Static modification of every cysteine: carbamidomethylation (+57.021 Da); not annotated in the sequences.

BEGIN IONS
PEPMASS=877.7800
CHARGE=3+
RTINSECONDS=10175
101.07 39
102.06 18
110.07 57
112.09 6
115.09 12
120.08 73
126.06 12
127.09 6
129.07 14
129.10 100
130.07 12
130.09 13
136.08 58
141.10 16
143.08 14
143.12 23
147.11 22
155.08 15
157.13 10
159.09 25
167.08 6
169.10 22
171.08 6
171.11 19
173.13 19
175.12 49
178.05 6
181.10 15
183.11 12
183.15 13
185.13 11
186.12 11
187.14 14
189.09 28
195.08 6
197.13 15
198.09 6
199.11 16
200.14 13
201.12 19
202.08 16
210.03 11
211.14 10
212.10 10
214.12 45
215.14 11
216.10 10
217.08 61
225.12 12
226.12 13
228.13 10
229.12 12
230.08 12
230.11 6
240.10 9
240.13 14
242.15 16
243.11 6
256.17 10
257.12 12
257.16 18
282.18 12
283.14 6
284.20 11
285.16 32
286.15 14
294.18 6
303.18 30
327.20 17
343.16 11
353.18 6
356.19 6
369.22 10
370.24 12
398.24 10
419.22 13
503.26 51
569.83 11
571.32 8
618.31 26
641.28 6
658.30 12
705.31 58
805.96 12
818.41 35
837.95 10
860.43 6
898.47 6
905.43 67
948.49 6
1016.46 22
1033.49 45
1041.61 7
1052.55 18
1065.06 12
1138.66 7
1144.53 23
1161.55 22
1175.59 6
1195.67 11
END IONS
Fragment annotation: 101.07: imm(Q), 102.06: imm(E), 112.09: imm(R-NH3), 175.12: y1, 189.09: a2, 217.08: b2, 286.15: y2-NH3, 303.18: y2, 343.16: internal IDN, 370.24: internal KQI, 503.26: y4, 641.28: b6-NH3, 658.30: b6, 705.31: y6, 898.47: b16-H2O 2+, 905.43: y8, 1016.46: y9-NH3, 1033.49: y9, 1144.53: y10-NH3, 1161.55: y10
Putative peptide: SEIDNVKKQISN[Deamidated]LQQSISDAEQR
Match probability: 50%
Other candidates: SEIDNVKKQ[Deamidated]ISNLQQSISDAEQR (prob. 30%); something else (prob. 20%)
Positional isomers that this scan does not fully resolve.
Protein: Keratin, type II cytoskeletal 1 (KRT1, P04264); Protein positions: 410-432; Species: Homo sapiens; Measured neutral mass: 2630.318 Da

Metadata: Sample from Homo sapiens. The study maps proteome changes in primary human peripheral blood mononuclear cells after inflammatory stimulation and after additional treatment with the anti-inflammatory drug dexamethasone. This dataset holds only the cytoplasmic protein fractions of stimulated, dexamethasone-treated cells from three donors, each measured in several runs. Experimental condition: material: peripheral blood mononuclear cells; treatment: inflammatory stimulation plus dexamethasone; extract: cytoplasmic proteins. Digestion protease: trypsin. The experiment used HCD for fragmentation.